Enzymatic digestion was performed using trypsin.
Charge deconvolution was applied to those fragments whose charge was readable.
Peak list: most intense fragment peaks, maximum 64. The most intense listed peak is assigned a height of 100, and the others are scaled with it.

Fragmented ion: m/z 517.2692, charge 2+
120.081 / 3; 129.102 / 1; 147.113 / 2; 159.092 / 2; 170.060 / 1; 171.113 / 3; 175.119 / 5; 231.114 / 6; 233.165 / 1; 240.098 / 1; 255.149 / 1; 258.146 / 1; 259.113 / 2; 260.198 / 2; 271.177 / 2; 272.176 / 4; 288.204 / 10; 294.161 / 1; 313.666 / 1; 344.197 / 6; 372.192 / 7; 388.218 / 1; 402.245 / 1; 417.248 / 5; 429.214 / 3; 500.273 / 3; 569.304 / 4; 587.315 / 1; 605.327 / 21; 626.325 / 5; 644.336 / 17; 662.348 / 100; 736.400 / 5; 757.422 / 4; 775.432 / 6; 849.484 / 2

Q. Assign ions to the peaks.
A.
y1 +R 175.12
y2 +L 288.20
y3 +E 417.25
y5 +ST 605.33
y6 +G 662.35
y7 +I 775.43
y7++ 388.22
b3 +[Gln->pyro-Glu]-QFI 372.19
b4 +G 429.21
y2-NH3 271.18
y5-H2O 587.32
y5-H2O++ 294.16
y6-H2O 644.34
y7-H2O 757.42
a2 231.11
a3 344.20
int(IG) 171.11
int(IGS) 258.15
Imm-F 120.08

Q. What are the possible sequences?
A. [Gln->pyro-Glu]-QFIGSTELR
Reliability: 0.99

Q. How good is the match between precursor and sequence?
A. Theoretical m/z 517.2693; mass error -0.2 ppm.

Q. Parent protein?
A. Viral IAP-associated factor homolog (LOC113504833, A0A7E5WSG6, Trichoplusia ni), residues 177 to 185.

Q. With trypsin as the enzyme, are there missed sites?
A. Missed sites: 0.

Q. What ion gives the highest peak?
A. The ion y6 accounts for m/z 662.348: the last 6 residues (GSTELR), charge 1+.